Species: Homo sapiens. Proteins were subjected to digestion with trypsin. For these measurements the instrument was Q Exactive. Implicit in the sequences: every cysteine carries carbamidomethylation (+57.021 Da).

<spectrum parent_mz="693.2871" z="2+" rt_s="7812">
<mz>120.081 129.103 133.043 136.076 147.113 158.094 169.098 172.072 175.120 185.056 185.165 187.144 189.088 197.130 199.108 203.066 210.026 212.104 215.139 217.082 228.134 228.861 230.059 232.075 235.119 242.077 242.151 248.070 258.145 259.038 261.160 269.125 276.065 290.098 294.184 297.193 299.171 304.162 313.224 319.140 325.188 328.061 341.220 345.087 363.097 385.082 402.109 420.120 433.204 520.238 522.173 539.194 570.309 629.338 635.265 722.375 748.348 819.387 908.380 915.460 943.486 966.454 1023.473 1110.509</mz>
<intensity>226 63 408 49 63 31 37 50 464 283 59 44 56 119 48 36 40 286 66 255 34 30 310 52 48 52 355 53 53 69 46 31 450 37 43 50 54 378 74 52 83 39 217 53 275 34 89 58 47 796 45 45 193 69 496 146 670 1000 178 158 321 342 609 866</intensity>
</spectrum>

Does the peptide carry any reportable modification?
No.

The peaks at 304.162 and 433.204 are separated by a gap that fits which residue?
Gap 129.042: glutamate (E), residue mass 129.043.

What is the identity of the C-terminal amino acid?
The residue is arginine (R).

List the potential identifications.
CDSGFALDSEER
Chance of being right: 99%

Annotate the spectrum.
- 819.387: y7
- 1110.509: y10
- 520.238: y4
- 748.348: y6
- 1023.473: y9
- 635.265: y5
- 175.120: y1
- 276.065: b2
- 133.043: a1
- 304.162: y2
- 966.454: y8
- 185.056: DS-H2O internal
- 363.097: b3
- 217.082: SE internal
- 120.081: imm F
- 402.109: b4-H2O
- 420.120: b4
- 189.088: SE-CO internal
- 345.087: b3-H2O
- 248.070: a2
- 433.204: y3
- 203.066: DS internal
- 158.094: y1-NH3

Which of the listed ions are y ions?
y1, y2, y3, y4, y5, y6, y7, y8, y9 and y10.

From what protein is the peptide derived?
Fibrillin-1 (FBN1, P35555), residues 1055 to 1066.

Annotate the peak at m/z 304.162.
m/z 304.162, ion y2, the last 2 residues (ER), charge 1+.